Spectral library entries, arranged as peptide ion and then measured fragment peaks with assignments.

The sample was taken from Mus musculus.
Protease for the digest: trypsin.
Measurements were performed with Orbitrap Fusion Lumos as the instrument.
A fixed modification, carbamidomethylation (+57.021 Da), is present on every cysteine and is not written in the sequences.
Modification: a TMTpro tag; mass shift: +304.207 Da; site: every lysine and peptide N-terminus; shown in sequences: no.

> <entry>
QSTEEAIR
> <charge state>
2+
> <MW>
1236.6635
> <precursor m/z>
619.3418
Peak m/z	Abundance %	annotation
102.055	9	imm E
110.072	13
116.071	5
175.119	49	y1
230.170	10
236.540	7
278.158	6
305.216	9	intact tag
359.242	23	y3
433.274	12	b1
485.924	6
488.284	16	y4
520.315	7
565.164	6
585.956	6
621.362	7	b3
750.400	13	b4
805.411	14	y7
879.439	18	b5
950.478	12	b6
1008.512	9
1064.542	14
1065.545	22
1076.544	37
1081.556	53
1082.558	100
1084.587	14
Confidence in the match: 0.99

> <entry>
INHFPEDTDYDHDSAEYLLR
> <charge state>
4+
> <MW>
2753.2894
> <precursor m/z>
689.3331
Peak m/z	Abundance %	annotation
101.072	3
110.072	100	imm H
120.081	35	imm F
136.076	11	imm Y
175.120	13	y1
199.109	7	int. PE-CO
199.179	2
213.089	2
227.104	5	int. PE
230.171	5
245.076	2	int. ED
250.379	2
253.095	4	int. DH
288.206	2	y2
305.217	5	intact tag
321.208	7
335.206	14	b3++
342.132	7	int. PED
388.292	3
390.302	4	a1
418.301	14	b1
427.191	5
451.324	11
504.352	4	a2
532.344	65	b2
534.344	2
540.200	2
546.356	5
547.343	2
550.394	6
552.278	3	y9++
558.210	5	int. PEDTD
559.199	3
564.356	6	y4
608.290	2
641.409	7	a3
645.428	5
647.437	3
669.405	16	b3
677.804	3
759.521	3
764.440	3	y6
765.441	3
819.287	3
851.462	16	y7
903.890	2
921.908	3
966.485	14	y8
1045.025	3
1100.424	2
1103.548	9	y9
1218.561	4	y10
1219.595	4
1381.646	4	y11
1404.332	2
2369.349	3
Confidence in the match: 0.99

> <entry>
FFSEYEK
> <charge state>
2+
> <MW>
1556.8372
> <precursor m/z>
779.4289
Peak m/z	Abundance %	annotation
101.508	6
110.072	13
120.081	19	imm F
136.076	25	imm Y
154.553	5
173.150	12
179.171	8
223.211	5
230.171	91
233.181	14
248.194	11
296.203	7
305.216	68	intact tag
323.223	8
364.156	7
381.186	6
388.290	18
424.290	58	a1
426.244	6
451.323	76	y1
452.283	100	b1
514.276	7
571.360	22	a2
580.364	45	y2
599.352	48	b2
633.327	7
658.391	13	a3
676.407	7
686.388	39	b3
743.427	46	y3
787.444	25
797.415	15	b4-H2O
815.427	70	b4
872.469	15	y4
950.493	20	a5
951.459	12
952.476	6
959.506	27	y5
978.492	31	b5
1079.533	9	a6
1106.574	26	y6
1107.541	35	b6
1174.568	7
1253.636	9
1328.675	12
1384.727	15
1396.722	22
1401.734	36
1402.743	66
1403.724	51
Confidence in the match: 0.99

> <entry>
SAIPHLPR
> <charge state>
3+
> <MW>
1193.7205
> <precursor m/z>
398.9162
Peak m/z	Abundance %	annotation
103.555	15
104.741	14
106.107	15
110.072	100	imm H
112.572	15
120.082	45
124.582	15
158.094	24	y1-NH3
175.120	56	y1
224.121	19
230.172	19
235.120	51	int. PH
255.146	22	y2-NH3
261.663	29	y4++
272.172	31	y2
305.215	45	intact tag
385.256	28	y3
392.249	57	b1
404.286	21
435.291	27	a2
463.287	85	b2
476.656	17
522.317	38	y4
540.180	18
576.368	36	b3
619.372	58	y5
640.384	27
641.382	38
Confidence in the match: 0.99